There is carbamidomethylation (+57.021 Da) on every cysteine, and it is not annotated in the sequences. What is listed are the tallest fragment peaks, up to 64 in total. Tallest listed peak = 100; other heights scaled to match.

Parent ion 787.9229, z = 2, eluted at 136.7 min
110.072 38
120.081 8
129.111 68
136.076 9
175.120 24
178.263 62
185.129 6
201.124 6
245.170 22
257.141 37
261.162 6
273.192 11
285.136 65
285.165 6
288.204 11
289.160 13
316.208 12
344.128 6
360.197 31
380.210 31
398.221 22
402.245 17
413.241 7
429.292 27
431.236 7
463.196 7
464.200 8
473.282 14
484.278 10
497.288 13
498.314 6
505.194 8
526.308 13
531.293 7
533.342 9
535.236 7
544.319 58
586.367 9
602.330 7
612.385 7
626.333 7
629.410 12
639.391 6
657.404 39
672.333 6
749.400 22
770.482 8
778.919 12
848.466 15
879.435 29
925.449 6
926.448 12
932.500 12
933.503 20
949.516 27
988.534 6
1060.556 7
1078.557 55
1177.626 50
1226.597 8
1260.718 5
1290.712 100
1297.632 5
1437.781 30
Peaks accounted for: y1 175.120, y2 288.204, y5 531.293, y6 602.330, y7 749.400, y8 848.466, y9 949.516, y10 1078.557, y11 1177.626, y12 1290.712, y13 1437.781, b2 285.136, b3 398.221, b4 497.288, b5 626.333, y10-H2O 1060.556, b3-H2O 380.210, a2 257.141, p-H2O++ 778.919, internal TV 201.124, internal FL 261.162, imm. H 110.072, imm. F 120.081
Matches:
1. HFLVETVFAGGEIR - secure, 99%
Chemical formula: C73H111N19O20
Calculated mass: 1573.8253 Da
Matched intensity: 49%
Bond coverage: 11 of 13
Neutral mass: 1573.831 Da

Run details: Biological source: Rhizobium etli CFN 42. Recorded for this sample: strain: CFN42; material: bacteroids from root nodules; setting: symbiosis with Phaseolus vulgaris; time: 18 days post-inoculation. The proteins were cleaved with trypsin. Recorded with HCD fragmentation (instrument: LTQ).